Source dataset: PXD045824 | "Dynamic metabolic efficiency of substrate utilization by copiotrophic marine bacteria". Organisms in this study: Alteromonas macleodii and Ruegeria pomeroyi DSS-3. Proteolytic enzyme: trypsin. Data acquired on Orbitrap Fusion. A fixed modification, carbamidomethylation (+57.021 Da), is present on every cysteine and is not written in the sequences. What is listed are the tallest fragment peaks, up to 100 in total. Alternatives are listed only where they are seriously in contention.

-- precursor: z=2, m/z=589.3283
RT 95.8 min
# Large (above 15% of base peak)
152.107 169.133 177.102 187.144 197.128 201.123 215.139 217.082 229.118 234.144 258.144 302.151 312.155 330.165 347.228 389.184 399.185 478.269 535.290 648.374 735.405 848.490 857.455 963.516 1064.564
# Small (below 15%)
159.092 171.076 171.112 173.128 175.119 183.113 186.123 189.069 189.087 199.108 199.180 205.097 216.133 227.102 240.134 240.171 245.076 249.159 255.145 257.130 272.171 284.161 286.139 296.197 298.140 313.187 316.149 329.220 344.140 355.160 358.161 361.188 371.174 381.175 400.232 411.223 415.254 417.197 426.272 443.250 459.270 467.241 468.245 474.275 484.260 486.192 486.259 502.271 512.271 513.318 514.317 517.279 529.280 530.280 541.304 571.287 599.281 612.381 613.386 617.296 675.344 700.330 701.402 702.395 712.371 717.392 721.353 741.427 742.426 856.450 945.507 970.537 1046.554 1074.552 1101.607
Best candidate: LTDLSIGMLSK
Conf.: confident, 99%
Alternatives: none
Calculated monoisotopic mass: 1176.6424 Da | Mass error: -0.3 ppm | Intensity explained: 70% | Bond coverage: 9 of 10 | Neutral mass: 1176.642 Da | Order not fixed by the main ion series: S10-K11
Fragment annotation: internal IG 171.112 | internal LS-CO 173.128 | internal LS-H2O 183.113 | a2 187.144 | internal GM 189.069 | internal TD-CO 189.087 | b2-H2O 197.128 | internal LS 201.123 | b2 215.139 | y2-H2O 216.133 | internal TD 217.082 | internal DL 229.118 | y2 234.144 | internal SIG-H2O 240.134 | internal SIG 258.144 | internal DLS-H2O 298.140 | internal IGM 302.151 | b3-H2O 312.155 | internal DLS 316.149 | y3-H2O 329.220 | b3 330.165 | y3 347.228 | internal SIGM 389.184 | a4 415.254 | internal TDLS 417.197 | b4 443.250 | y4 478.269 | b5-H2O 512.271 | y5-H2O 517.279 | b5 530.280 | y5 535.290 | y6 648.374 | y7-H2O 717.392 | y7 735.405 | y8 848.490 | y9-H2O 945.507 | y9 963.516 | y10-H2O 1046.554 | y10 1064.564